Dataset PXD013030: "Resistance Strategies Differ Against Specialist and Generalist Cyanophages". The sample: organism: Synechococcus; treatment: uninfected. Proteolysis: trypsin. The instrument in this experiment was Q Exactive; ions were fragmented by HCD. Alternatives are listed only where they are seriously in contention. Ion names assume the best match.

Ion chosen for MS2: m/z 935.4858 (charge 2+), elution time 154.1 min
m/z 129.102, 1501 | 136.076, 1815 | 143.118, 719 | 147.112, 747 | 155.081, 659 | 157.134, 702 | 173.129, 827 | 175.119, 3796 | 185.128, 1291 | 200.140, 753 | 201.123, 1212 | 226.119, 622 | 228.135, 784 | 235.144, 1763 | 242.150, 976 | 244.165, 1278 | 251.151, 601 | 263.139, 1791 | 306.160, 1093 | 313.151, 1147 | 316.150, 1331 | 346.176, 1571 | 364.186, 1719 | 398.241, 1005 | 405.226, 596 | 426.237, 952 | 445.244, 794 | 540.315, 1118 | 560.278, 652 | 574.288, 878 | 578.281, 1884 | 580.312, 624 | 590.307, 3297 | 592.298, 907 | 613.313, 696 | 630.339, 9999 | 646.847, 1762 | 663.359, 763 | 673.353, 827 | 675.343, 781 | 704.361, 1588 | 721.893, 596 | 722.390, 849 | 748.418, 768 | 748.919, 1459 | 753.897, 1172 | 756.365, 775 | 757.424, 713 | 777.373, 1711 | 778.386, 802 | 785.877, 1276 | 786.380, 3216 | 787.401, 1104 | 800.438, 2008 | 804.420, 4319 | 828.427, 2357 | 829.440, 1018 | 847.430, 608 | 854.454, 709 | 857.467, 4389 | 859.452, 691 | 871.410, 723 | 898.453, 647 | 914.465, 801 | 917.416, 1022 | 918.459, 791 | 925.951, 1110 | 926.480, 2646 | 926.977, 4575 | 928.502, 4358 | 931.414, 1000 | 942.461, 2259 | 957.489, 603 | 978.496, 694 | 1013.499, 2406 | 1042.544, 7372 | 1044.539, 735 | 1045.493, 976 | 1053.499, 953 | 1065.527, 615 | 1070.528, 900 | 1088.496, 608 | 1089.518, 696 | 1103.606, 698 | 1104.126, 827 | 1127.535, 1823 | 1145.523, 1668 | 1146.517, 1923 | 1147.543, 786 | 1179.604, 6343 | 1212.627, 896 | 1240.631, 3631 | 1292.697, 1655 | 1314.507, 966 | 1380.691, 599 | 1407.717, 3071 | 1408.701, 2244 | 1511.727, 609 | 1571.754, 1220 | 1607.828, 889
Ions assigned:
175.119 y1
306.160 y2
405.226 y3
630.339 y5
800.438 y7
857.467 y8
928.502 y9
1042.544 y10
1179.604 y11
590.307 y11++
1292.697 y12
646.847 y12++
1407.717 y13
704.361 y13++
753.897 y14++
1607.828 y15
804.420 y15++
263.139 b2
364.186 b3
578.281 b5
828.427 b7
942.461 b8
1013.499 b9
1070.528 b10
1127.535 b11
1240.631 b12
613.313 y5-NH3
346.176 b3-H2O
445.244 b4-H2O
560.278 b5-H2O
673.353 b6-H2O
1053.499 b10-NH3
235.144 a2
926.480 precursor-H2O++
926.977 precursor-NH3++
173.129 internal VT-CO
200.140 internal QV-CO
201.123 internal VT
226.119 internal PQ
228.135 internal QV
251.151 internal LH
316.150 internal TVD
136.076 imm. Y
Candidates:
1. YVTVDLHNAGGIPQVMR	confident
PTMs: none; Calculated monoisotopic mass: 1868.9567 Da; Error: +0.2 ppm; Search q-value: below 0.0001; Order taken from the database: Y1-V2, P13-Q14